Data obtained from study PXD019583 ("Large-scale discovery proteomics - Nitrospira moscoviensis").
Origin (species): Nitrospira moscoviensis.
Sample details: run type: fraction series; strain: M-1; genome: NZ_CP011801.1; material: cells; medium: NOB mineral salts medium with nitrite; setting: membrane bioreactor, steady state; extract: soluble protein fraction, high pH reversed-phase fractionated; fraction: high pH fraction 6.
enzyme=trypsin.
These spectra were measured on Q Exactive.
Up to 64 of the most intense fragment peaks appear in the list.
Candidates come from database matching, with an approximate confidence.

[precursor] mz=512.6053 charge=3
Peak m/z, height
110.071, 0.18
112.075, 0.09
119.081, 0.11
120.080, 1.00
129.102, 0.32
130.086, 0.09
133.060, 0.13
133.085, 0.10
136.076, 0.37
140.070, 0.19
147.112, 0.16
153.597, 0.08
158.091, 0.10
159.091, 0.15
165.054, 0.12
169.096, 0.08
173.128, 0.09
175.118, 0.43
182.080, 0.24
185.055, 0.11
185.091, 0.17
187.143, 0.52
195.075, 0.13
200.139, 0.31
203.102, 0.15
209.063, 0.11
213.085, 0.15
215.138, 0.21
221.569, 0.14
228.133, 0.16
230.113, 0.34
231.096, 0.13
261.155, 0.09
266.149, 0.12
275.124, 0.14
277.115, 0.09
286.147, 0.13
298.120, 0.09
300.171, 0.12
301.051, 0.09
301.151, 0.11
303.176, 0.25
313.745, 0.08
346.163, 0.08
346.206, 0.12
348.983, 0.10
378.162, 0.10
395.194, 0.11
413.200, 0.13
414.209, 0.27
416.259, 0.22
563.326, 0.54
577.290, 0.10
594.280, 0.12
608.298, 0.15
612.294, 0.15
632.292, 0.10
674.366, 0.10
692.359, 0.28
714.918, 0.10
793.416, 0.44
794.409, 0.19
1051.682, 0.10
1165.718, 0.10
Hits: {"ETVTQALTEFIQR": "very high"}
PTMs: none
Backbone bonds with an ion: 6 of 12
Protein match: Type II toxin-antitoxin system VapB family antitoxin (NITMOv2_4009, A0A0K2GHF6)
Observed mass: 1534.794 Da
Order not shown by the fragments: E1-T2, V3-L7, T8-E9
Identified fragments:
- imm. F, 120.080
- y1-NH3+, 158.091
- y1+, 175.118
- a2+, 203.102
- b2-H2O+, 213.085
- b2+, 231.096
- y2-NH3+, 286.147
- int TQA, 301.151
- y2+, 303.176
- int TEF, 378.162
- b4-H2O+, 413.200
- y3+, 416.259
- y4+, 563.326
- b6-H2O+, 612.294
- y6+, 793.416